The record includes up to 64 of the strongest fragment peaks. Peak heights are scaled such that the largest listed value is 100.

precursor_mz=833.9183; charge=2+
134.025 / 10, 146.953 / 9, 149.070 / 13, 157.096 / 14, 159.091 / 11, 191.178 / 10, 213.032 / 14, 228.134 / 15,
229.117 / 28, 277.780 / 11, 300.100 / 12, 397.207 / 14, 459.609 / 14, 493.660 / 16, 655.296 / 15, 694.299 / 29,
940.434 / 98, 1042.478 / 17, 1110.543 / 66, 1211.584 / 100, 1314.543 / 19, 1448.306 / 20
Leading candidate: IDVQTGIFVSDESTR - fairly high
Theoretical neutral mass: 1665.8210 Da
Intensity explained: 61%
Bond coverage: 5 of 14
Neutral mass: 1665.822 Da
Stretches of unproven order: I1-D2, V3-Q4, G6-I7, F8-V9, S10-R15
Marked peaks:
  1211.584 y11
  940.434 y8
  1110.543 y10
  694.299 y6
  229.117 b2
  228.134 internal-VQ

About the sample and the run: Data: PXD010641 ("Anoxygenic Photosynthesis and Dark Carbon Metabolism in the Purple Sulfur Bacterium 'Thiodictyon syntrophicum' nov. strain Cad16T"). Sample organism: Candidatus Thiodictyon syntrophicum str. Cad16. The sample: strain: Cad16T; genome: GCA_002813775.1; material: cells from in situ dialysis bag culture; medium: autotrophic Pfennig's medium II; setting: Lake Cadagno chemocline, in situ. Digestion of the proteins employed trypsin. Peptides were fragmented with HCD and the spectra were recorded on Q Exactive.